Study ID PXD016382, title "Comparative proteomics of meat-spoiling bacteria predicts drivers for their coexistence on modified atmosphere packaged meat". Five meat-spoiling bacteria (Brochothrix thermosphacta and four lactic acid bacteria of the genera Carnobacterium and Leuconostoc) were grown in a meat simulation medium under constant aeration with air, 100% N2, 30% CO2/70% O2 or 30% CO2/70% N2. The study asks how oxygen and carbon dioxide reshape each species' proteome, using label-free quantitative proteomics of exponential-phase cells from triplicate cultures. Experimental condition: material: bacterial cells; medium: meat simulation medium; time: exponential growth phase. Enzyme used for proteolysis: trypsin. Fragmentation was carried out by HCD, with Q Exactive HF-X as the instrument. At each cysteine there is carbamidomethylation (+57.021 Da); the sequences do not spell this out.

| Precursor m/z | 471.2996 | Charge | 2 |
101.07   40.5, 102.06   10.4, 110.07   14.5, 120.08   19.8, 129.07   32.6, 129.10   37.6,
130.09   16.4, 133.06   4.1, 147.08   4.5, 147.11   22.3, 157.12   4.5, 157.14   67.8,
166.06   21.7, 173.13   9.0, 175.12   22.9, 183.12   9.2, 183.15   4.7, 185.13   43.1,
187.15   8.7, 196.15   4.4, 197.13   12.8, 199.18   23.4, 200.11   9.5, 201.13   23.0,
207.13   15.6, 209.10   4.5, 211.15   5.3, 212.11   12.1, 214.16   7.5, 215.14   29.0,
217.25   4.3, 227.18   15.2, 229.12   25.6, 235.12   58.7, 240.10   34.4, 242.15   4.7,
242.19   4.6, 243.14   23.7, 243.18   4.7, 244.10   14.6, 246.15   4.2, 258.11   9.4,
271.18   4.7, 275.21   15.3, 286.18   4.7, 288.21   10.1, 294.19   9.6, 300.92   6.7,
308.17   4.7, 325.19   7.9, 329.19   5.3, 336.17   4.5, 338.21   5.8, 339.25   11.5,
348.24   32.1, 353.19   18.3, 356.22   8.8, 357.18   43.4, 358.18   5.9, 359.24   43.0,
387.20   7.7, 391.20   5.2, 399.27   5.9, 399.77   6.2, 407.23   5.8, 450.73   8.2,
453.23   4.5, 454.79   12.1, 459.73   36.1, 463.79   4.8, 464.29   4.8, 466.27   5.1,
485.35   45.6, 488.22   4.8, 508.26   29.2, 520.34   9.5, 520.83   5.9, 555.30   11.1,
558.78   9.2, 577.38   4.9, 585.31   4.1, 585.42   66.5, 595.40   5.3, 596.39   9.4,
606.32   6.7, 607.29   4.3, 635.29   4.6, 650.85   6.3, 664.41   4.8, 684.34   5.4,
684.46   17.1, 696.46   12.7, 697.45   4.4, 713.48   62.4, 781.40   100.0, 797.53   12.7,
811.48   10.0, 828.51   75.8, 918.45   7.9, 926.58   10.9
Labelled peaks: 175.12 y1, 288.21 y2, 359.24 y3, 585.42 y5, 713.48 y6, 828.51 y7, 229.12 b2, 357.18 b3, 271.18 y2-NH3, 696.46 y6-NH3, 811.48 y7-NH3, 201.13 a2, 329.19 a3, 101.07 imm. Q
Proposed peptide: IDQIIALR (high, 99%)
Mods: none; Elemental formula: C42H76N12O12; Calculated monoisotopic mass: 940.5706 Da; Precursor error: +14.9 ppm; Backbone bonds with an ion: 6 of 7; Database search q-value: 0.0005; Measured neutral mass: 940.585 Da